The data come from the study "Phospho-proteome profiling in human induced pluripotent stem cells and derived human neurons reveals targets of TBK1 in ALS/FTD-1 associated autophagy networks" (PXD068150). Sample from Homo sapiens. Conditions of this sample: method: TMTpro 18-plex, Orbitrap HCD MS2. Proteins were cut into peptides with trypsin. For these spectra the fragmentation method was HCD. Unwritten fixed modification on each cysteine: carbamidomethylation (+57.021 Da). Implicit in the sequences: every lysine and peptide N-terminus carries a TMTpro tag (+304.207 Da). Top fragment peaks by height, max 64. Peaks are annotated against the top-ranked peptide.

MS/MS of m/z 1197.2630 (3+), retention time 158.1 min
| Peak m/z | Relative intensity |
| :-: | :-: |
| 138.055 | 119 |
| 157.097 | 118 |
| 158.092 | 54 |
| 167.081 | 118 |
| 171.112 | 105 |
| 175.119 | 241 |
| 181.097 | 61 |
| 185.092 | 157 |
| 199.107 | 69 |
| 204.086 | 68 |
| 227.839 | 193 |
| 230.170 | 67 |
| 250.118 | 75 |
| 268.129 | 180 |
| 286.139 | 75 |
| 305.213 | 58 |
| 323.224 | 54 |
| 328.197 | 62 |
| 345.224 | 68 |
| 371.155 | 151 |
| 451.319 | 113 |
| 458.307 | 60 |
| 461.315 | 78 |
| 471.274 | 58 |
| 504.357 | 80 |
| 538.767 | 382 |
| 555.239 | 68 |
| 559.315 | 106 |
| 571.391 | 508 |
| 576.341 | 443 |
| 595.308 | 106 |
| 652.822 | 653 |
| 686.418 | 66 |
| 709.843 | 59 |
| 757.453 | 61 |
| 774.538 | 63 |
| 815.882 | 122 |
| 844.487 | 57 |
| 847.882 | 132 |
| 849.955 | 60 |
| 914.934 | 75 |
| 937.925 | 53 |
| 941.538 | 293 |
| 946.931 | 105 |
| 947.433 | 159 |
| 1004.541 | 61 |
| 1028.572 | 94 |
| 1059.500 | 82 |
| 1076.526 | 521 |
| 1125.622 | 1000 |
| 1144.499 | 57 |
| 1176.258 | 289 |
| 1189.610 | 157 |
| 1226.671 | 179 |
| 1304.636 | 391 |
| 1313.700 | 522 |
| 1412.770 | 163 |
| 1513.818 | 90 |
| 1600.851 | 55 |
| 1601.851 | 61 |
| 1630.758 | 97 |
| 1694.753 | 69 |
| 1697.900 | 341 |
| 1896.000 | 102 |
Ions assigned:
157.097 PS-CO internal
158.092 y1-NH3
167.081 PS-H2O internal
171.112 LG internal
175.119 y1
181.097 PT-H2O internal
185.092 PS internal
199.107 PT internal
286.139 IN(deam)G internal
305.213 whole tag
328.197 y3-NH3
345.224 y3
371.155 PSAD internal
458.307 y4
461.315 b1
471.274 y9²⁺
538.767 b7²⁺
555.239 PSPSAD internal
559.315 b2-NH3
571.391 y5
576.341 b2
595.308 b8²⁺
652.822 b9²⁺
686.418 y6
709.843 b11²⁺
757.453 y7
844.487 y8
847.882 b13²⁺
937.925 b15-H2O²⁺
941.538 y9
946.931 b15²⁺
947.433 b15²⁺ isotope
1028.572 y10
1059.500 b7-NH3
1076.526 b7
1125.622 y11
1189.610 b8
1226.671 y12
1304.636 b9
1313.700 y13
1412.770 y14
1513.818 y15
1600.851 y16
1601.851 y16 isotope
1630.758 b13-CH4SO
1694.753 b13
1697.900 y17
1896.000 y19
Candidates, best first:
  RDPSSNDIN(deam)GGM(ox)EPTPSTVSTPSPSADLLGLR 99%
Modifications: deamidation on N9 and oxidation on M12 | Bonds covered: 23 of 31 | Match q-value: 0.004 | Protein: AP-2 complex subunit alpha-1 (AP2A1, O95782) | Taxon: Homo sapiens | Neutral mass: 3588.767 Da